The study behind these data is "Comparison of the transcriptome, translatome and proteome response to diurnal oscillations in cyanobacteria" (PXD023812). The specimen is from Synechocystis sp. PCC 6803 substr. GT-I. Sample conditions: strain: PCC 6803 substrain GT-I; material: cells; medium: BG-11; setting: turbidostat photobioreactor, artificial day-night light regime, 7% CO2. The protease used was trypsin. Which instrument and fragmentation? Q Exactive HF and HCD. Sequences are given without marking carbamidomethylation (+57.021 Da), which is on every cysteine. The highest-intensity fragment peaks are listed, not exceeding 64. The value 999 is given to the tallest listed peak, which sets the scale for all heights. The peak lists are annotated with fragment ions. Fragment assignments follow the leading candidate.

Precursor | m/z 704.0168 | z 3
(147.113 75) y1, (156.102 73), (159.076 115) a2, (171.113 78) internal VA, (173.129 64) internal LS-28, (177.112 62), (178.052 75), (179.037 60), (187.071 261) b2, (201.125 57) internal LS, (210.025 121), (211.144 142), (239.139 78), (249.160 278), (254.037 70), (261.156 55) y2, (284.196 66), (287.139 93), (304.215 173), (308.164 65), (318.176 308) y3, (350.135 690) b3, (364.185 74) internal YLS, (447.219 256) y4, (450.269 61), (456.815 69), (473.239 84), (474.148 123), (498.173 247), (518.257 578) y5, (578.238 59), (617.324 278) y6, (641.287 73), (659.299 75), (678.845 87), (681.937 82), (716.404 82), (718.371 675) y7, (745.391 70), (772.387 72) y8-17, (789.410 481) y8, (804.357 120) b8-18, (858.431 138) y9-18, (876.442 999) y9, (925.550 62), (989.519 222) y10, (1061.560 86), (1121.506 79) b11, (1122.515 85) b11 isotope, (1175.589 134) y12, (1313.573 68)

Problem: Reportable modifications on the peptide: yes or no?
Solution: None.

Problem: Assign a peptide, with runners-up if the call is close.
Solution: GEYLSGSQLDALSATVAEGNK (very strong, 99%)

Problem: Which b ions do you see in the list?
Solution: b2, b3 and b11.

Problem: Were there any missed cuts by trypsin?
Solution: Zero missed sites.

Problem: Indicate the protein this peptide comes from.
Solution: C-phycocyanin beta subunit (cpcB, Q54714), residues 16 to 36.

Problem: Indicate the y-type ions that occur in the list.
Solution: y1, y2, y3, y4, y5, y6, y7, y8, y9, y10 and y12.